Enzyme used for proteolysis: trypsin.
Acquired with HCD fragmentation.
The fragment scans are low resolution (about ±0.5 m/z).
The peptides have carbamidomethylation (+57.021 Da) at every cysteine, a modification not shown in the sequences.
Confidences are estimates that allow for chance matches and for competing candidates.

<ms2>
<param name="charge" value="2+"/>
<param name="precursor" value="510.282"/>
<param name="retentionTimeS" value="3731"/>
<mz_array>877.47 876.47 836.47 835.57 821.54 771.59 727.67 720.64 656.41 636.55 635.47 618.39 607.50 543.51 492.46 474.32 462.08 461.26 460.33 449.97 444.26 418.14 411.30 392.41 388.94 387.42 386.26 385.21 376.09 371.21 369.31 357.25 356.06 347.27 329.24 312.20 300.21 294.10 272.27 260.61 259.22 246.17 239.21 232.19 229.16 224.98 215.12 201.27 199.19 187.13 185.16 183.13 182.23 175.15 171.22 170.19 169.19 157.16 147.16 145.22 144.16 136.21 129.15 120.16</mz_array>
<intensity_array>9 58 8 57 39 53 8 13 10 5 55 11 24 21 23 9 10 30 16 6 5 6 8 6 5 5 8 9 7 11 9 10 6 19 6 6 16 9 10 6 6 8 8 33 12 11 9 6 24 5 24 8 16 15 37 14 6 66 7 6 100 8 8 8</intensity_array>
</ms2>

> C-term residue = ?
Residue: arginine (R).

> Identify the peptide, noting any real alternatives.
ALDLM[Oxidation]LTAR (prob. 99%)

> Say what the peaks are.
157.16 a2, 175.15 y1, 185.16 b2, 229.16 y2-NH3, 246.17 y2, 272.27 a3, 300.21 b3, 329.24 y3-H2O, 347.27 y3, 460.33 y4, 607.50 y5, 835.57 y7, 836.47 y7 iso1

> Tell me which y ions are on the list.
y1, y2, y3, y4, y5 and y7.

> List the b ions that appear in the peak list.
b2 and b3.

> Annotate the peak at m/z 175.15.
m/z 175.15 represents y1, namely the last residue (R), charge 1+.